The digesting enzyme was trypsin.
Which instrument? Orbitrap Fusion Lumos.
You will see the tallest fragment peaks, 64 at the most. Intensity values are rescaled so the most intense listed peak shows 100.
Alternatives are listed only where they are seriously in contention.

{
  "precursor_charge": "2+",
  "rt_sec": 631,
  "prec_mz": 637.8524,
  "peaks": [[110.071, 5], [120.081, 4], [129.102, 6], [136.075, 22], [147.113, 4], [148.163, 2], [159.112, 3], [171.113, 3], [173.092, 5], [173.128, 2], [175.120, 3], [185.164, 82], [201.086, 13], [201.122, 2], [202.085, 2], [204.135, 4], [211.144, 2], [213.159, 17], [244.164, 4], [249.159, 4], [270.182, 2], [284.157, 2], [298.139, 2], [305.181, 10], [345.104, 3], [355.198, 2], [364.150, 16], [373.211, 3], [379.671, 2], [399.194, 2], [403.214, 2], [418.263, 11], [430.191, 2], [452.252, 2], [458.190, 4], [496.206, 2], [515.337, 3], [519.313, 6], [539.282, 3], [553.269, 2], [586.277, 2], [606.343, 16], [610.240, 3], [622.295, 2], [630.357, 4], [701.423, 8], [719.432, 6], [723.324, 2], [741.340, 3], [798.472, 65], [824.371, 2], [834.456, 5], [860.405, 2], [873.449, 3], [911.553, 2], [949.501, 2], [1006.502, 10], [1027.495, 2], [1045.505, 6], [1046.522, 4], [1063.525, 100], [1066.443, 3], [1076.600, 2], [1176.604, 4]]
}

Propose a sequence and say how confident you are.
1. AEYLPPSVASIK, almost certain, 99%

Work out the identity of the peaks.
y1-H2O 129.102; immonium Y 136.075; y1 147.113; a2 173.092; b2 201.086; internal PSVA 355.198; b3 364.150; y4 418.263; internal PPSVA 452.252; internal PPSVAS 539.282; y7 701.423; y8 798.472; y9 911.553

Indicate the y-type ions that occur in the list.
y1, y4, y7, y8 and y9.

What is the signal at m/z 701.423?
The identity of the m/z 701.423 peak is y7: the last 7 residues (PSVASIK), charge 1+.

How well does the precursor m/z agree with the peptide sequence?
The deviation from the calculated m/z of 637.8532 is -1.2 ppm.

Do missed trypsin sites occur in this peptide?
None present.